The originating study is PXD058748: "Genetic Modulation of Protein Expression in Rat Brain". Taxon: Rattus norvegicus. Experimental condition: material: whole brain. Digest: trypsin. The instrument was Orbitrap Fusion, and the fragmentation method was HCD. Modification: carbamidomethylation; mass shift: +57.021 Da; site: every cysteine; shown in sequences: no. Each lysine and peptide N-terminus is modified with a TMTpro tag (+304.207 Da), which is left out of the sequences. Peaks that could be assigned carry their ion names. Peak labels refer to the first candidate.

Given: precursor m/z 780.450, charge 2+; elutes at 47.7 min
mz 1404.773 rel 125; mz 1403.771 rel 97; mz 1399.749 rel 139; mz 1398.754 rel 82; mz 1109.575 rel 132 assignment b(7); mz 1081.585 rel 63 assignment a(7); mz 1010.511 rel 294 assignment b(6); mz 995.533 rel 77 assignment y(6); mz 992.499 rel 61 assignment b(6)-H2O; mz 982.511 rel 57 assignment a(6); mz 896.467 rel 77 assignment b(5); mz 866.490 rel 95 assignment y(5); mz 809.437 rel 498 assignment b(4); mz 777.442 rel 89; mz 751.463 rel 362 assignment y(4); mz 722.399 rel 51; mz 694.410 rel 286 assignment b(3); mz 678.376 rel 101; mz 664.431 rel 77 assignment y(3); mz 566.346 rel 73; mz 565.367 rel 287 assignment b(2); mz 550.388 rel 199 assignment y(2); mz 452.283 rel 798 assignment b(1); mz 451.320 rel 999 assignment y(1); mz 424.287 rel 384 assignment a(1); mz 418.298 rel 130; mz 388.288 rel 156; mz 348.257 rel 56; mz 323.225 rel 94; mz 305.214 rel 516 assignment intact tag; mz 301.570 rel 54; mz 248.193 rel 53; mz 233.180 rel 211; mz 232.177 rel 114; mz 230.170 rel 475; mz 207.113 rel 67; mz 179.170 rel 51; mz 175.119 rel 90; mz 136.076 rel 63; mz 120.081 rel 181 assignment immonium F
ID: FLEDSNVK (0.99)
Mods: only the fixed ones | Molecular formula: C58[13C]14H116N12[15N]4O21 | Calculated mass: 1558.8852 Da | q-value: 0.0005 | Precursor neutral mass: 1558.885 Da | Residues whose order the peaks leave open: none